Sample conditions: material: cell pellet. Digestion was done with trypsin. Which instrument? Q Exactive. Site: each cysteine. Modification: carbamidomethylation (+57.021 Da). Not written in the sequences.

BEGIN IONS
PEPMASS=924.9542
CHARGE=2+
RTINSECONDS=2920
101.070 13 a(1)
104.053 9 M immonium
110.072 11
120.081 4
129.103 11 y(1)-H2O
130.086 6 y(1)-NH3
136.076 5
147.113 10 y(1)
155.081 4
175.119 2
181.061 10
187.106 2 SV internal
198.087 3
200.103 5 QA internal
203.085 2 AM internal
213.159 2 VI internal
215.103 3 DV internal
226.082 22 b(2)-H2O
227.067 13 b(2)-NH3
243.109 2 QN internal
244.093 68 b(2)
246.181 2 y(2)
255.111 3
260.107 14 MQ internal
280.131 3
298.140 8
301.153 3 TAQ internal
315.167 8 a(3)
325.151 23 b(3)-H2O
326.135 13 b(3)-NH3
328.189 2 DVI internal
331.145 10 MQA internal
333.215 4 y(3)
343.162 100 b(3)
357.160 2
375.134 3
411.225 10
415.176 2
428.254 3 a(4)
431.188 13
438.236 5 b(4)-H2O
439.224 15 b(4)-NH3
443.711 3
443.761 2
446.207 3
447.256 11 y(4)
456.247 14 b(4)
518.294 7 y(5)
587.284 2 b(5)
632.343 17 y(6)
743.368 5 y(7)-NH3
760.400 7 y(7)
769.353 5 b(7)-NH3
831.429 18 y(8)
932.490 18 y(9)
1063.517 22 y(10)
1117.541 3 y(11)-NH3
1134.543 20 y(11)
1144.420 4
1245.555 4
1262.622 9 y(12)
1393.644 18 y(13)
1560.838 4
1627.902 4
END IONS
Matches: {"QDVIMQAMTAQNANSVK": "secure"}
Mods: none; Calculated mass: 1847.8870 Da; Error: +3.7 ppm; Cleavages seen: 15 of 16; Source protein: Methyl-accepting chemotaxis protein (HMPREF9195_00846, A0AA87NRC0); Position in protein: 609-625